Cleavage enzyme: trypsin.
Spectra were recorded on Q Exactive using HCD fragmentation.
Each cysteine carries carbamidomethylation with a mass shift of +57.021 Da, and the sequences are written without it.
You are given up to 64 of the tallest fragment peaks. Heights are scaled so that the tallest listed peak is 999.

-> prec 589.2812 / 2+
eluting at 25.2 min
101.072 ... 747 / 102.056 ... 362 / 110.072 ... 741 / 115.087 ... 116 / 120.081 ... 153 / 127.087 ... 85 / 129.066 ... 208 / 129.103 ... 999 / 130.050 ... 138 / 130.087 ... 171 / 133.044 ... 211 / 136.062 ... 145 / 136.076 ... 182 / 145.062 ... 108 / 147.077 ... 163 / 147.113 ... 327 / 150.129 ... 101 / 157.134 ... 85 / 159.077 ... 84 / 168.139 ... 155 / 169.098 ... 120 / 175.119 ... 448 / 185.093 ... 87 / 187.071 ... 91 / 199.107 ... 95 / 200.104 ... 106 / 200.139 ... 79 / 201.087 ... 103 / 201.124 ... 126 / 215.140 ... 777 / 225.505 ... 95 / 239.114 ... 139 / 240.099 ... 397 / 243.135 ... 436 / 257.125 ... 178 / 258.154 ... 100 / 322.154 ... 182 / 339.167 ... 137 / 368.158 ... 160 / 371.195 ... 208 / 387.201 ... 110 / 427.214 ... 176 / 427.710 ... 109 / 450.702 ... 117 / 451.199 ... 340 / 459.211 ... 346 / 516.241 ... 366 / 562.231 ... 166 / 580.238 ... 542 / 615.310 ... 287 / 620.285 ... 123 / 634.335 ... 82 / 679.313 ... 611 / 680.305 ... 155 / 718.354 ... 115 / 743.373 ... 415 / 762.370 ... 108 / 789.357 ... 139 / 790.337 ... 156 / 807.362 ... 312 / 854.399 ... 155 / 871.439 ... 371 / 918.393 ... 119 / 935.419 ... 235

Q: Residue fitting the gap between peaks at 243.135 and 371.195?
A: The peaks are 128.060 apart, matching glutamine (Q) with residue mass 128.059.

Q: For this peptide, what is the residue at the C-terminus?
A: R, arginine.

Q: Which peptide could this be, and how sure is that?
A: LEQQVEEM[+15.9949]R
Match confidence: 99%

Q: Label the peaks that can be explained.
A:
imm(Q): 101.072
imm(E): 102.056
y(1)+: 175.119
a(2)+: 215.140
b(2)+: 243.135
y(2)+: 322.154
b(3)+: 371.195
y(3)-CH4SO+: 387.201
y(3)+: 451.199
y(7)-H2O++: 459.211
y(4)-CH4SO+: 516.241
y(4)-H2O+: 562.231
y(4)+: 580.238
y(5)-CH4SO+: 615.310
y(5)+: 679.313
y(6)-CH4SO+: 743.373
y(6)-H2O+: 789.357
y(6)-NH3+: 790.337
y(6)+: 807.362
y(7)-NH3+: 918.393
y(7)+: 935.419